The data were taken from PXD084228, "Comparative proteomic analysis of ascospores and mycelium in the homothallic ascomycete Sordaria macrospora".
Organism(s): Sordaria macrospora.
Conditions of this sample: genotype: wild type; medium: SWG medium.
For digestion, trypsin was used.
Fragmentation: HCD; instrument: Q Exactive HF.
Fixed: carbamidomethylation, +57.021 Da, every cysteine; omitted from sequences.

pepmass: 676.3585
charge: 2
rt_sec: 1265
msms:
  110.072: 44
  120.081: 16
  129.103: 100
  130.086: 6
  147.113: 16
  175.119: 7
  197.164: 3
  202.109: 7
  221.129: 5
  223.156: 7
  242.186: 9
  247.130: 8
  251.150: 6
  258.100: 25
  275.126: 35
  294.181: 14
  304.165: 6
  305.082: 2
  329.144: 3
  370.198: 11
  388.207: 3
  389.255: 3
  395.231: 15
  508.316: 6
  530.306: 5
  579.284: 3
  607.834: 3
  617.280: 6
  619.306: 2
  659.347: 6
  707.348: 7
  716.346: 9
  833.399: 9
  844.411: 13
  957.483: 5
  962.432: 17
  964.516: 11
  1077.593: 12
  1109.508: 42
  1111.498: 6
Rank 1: HHIDNVQITFK
Match probability: 99%
Formula: C61H94N18O17
Theoretical neutral mass: 1350.7044 Da
Precursor mass error: -1.5 ppm
Bonds covered: 9 of 10
From protein: Glucose-6-phosphate 1-dehydrogenase (SMACR_04606, A0A8S8ZYY3)
Residues: 214-224
Order not fixed by the main ion series: D4-N5
Peak labels:
* 110.072 = immonium H
* 120.081 = immonium F
* 129.103 = y(1)-H2O
* 130.086 = y(1)-NH3
* 147.113 = y(1)
* 223.156 = HI-CO internal
* 247.130 = a(2)
* 251.150 = HI internal
* 275.126 = b(2)
* 294.181 = y(2)
* 329.144 = DNV internal
* 370.198 = b(3)-H2O
* 388.207 = b(3)
* 395.231 = y(3)
* 508.316 = y(4)
* 530.306 = y(9)-H2O++
* 607.834 = y(10)++
* 617.280 = b(5)
* 716.346 = b(6)
* 844.411 = b(7)
* 957.483 = b(8)
* 964.516 = y(8)
* 1077.593 = y(9)